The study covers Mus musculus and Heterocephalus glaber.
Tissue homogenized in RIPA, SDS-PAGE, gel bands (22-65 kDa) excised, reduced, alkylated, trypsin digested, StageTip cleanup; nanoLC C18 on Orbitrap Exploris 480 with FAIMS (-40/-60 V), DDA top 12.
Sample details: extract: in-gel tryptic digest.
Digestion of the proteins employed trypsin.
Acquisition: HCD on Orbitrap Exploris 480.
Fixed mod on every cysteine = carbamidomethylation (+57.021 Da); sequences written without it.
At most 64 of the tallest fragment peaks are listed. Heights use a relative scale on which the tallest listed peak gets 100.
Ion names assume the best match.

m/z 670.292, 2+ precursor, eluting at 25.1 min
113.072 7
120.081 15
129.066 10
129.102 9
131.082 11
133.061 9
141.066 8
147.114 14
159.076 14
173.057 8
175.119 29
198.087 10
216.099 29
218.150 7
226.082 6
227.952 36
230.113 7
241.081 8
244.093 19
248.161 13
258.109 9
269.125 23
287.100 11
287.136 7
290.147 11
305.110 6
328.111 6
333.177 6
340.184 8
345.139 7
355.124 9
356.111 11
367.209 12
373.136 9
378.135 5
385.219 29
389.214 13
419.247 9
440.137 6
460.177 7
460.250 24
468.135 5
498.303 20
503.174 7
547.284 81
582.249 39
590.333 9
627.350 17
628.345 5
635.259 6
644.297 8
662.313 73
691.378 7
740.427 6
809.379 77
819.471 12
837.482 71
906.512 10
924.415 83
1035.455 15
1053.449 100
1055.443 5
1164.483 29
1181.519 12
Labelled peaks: 175.119 y1; 290.147 y2; 389.214 y3; 460.250 y4; 547.284 y5; 662.313 y6; 809.379 y7; 924.415 y8; 1053.449 y9; 1181.519 y10; 159.076 b2; 287.136 b3; 644.297 y6-H2O; 1164.483 y10-NH3; 582.249 y10-H2O²⁺; 141.066 b2-H2O; 269.125 b3-H2O; 131.082 a2; 198.087 int. SQ-H2O; 216.099 int. SQ; 230.113 int. QE-CO; 258.109 int. QE; 345.139 int. SQE; 355.124 int. QED-H2O; 373.136 int. QED; 120.081 Imm-F
Likeliest peptide: ASQEDFDSAVDR - secure, 99%
Chemical formula: C54H82N16O24 | Calculated monoisotopic mass: 1338.5688 Da | Bond coverage: 10 of 11 | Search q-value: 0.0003 | Measured neutral mass: 1338.569 Da | Stretches of unproven order: A1-S2